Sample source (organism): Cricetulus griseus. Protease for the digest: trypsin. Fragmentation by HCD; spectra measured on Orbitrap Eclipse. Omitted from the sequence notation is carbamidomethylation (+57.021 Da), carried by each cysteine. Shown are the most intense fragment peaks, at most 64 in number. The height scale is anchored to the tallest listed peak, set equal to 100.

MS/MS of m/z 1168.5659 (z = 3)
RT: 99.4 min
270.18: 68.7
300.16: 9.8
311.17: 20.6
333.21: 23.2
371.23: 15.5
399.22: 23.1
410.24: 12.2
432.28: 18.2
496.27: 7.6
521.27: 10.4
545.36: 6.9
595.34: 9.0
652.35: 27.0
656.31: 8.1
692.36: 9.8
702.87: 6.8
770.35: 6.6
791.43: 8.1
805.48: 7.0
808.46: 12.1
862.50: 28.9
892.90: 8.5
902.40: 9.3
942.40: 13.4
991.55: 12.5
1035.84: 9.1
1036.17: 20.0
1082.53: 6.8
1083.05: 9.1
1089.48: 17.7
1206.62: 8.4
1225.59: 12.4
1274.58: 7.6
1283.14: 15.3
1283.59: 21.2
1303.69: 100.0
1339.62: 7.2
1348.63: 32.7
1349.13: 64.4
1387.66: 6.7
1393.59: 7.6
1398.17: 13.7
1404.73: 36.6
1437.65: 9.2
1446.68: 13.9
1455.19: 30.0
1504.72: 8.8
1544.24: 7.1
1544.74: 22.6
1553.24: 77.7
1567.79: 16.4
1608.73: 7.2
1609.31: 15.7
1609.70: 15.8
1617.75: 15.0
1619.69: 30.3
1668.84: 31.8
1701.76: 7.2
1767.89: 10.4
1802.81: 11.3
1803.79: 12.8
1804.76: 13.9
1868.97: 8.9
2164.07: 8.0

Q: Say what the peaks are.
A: y3 +SVK (333.21) | y4 +V (432.28) | y5 +I (545.36) | y7 +PY (805.48) | y8 +G (862.50) | y9 +E (991.55) | y11 +SQ (1206.62) | y12 +P (1303.69) | y12++ (652.35) | y13 +T (1404.73) | y13++ (702.87) | y14 +Y (1567.79) | y15 +T (1668.84) | y16 +V (1767.89) | y17 +T (1868.97) | y20 +GTH (2164.07) | y20++ (1082.53) | y25++ (1348.63) | y26++ +V (1398.17) | y27++ +N (1455.19) | y28++ +V (1504.72) | y29++ +P (1553.24) | y30++ +E (1617.75) | b3 +GLV (270.18) | b4 +E (399.22) | b5 +P (496.27) | b6 +V (595.34) | b8 +NV (808.46) | b12 (1225.59) | y24-NH3++ (1274.58) | y25-H2O++ (1339.62) | y27-NH3++ (1446.68) | y29-H2O++ (1544.24) | y29-NH3++ (1544.74) | y30-H2O++ (1608.73) | b7-NH3 (692.36) | b8-NH3 (791.43) | a4 (371.23) | internal-PVN (311.17) | internal-PVNV (410.24) | internal-PVNVMD (656.31) | y25++ 13C (1349.13)

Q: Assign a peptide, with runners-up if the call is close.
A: GLVEPVNVMDNGDGTHTVTYTPSQEGPYIVSVK (99%)

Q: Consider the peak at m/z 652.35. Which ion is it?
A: The peak at m/z 652.35 is y12++: the last 12 residues (PSQEGPYIVSVK), charge 2+.